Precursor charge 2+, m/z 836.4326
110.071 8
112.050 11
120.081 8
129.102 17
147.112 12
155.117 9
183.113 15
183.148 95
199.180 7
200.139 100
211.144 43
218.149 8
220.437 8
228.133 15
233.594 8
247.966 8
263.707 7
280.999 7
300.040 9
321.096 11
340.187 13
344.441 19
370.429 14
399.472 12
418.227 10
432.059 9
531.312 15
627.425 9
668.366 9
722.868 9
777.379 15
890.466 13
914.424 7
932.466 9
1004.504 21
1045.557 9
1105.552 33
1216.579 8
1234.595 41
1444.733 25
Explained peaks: y1-H2O+ (129.102), y1+ (147.112), int LP-CO (183.148), a2+ (200.139), int LP (211.144), y2+ (218.149), b2+ (228.133), int PIE (340.187), y4+ (418.227), y5+ (531.312), y13++ (722.868), y7+ (777.379), y8+ (890.466), y9+ (1004.504), y10+ (1105.552), y11-H2O+ (1216.579), y11+ (1234.595), y13+ (1444.733)
Peptide matches: {"NLPIETNIMDLEAAK": "almost certain, 99%"}
Modified residues: none | Formula: C72H122N18O25S | Monoisotopic mass: 1670.8549 Da | Cleavages seen: 10 of 14 | Protein: Alanine--tRNA ligase (alaS, Q8X3W8) | Location: 623-637 | Neutral mass: 1670.851 Da | Residues the ladder does not order: N1-L2, P3-I4, M9-D10, E12-A13

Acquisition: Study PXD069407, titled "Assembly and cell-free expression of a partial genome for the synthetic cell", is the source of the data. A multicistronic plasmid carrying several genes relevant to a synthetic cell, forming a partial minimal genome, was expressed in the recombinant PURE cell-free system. Sample conditions: material: cell-free expression reaction (PURE system); time: 16 h at 37 °C; extract: tryptic digest. Protein digestion was performed with trypsin. Mass spectrometer used: Q Exactive.